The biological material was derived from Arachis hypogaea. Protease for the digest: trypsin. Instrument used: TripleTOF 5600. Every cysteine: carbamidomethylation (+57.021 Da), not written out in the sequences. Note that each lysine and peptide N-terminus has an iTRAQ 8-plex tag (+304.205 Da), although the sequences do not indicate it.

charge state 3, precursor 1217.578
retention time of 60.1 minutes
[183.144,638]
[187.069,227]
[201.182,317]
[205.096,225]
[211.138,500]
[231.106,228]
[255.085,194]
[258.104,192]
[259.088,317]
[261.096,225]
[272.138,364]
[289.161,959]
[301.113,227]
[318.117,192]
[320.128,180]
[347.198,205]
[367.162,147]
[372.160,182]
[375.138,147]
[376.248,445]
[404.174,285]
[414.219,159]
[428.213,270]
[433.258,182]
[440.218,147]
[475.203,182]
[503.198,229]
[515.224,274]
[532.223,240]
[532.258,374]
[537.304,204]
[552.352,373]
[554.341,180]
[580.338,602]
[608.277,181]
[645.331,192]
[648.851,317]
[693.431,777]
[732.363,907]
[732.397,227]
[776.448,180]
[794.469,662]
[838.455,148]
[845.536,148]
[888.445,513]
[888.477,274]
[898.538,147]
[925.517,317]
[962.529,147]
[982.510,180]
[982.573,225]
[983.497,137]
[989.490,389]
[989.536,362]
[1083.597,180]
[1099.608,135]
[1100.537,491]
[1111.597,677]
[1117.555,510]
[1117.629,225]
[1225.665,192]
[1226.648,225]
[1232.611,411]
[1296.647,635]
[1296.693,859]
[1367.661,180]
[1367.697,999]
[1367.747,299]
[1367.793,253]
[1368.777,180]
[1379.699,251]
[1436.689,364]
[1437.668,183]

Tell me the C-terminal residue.
Residue: arginine (R).

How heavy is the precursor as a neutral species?
3649.712 Da. Working: subtract the proton mass 1.00728 from the m/z, then multiply by 3.

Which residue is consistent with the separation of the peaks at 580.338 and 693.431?
The two peaks differ by 113.093; this matches leucine or isoleucine (L/I), residue mass 113.084.

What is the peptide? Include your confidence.
AGFLTMGENAAPLIFTEFGFDQTGVSIQDNR (99%)

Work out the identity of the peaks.
205.096 = internal-GF, 272.138 = y2-NH3, 289.161 = y2, 301.113 = internal-GEN, 376.248 = b1, 515.224 = y4-NH3, 532.258 = y4, 552.352 = a3, 580.338 = b3, 608.277 = y11-NH3++, 645.331 = y5, 693.431 = b4, 732.363 = y6, 776.448 = b5-H2O, 794.469 = b5, 888.445 = y8, 925.517 = b6, 989.490 = y9, 1100.537 = y10-NH3, 1111.597 = b8, 1117.555 = y10, 1232.611 = y11, 1296.647 = b10, 1367.697 = b11, 1436.689 = y13

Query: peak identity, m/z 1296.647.
The ion at m/z 1296.647 is b10, corresponding to the first 10 residues (AGFLTMGENA), charge 1+.

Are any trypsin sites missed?
Zero.

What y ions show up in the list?
y2, y4, y5, y6, y8, y9, y10, y11 and y13.